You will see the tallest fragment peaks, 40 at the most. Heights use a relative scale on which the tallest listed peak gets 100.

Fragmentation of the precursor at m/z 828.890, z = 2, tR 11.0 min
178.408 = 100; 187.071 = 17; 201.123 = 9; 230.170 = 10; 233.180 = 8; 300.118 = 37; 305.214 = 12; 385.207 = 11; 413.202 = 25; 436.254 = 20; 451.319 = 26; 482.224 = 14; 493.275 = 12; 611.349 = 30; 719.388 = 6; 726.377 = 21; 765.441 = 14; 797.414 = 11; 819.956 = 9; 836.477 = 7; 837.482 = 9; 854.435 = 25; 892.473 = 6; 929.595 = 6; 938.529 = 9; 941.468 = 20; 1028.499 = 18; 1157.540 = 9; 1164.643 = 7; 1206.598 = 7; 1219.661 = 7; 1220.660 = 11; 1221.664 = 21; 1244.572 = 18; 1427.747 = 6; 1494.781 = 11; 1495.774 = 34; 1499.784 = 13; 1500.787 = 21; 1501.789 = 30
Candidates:
- [Acetyl]-AADISESSGADC[Carbamidomethyl]K[TMTpro] | near certain
Mods: acetylation on the N-terminus, carbamidomethylation on C12 and a TMTpro tag on K13 | Explained intensity: 40% | Bond coverage: 10 of 12 | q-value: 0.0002 | From protein: Density-regulated protein (DENR, O43583) | Location: 2-14 | Protein's organism: Homo sapiens | Measured neutral mass: 1655.765 Da | Order taken from the database: A1-D3
Annotation: 300.118 b3; 305.214 whole tag; 385.207 a4; 413.202 b4; 451.319 y1; 482.224 b5-H2O; 611.349 y2; 726.377 y3; 797.414 y4; 854.435 y5; 941.468 y6; 1028.499 y7; 1157.540 y8; 1244.572 y9

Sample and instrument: The sample was taken from Homo sapiens. Cleavage enzyme: trypsin. These are HCD spectra acquired on Orbitrap Fusion Lumos.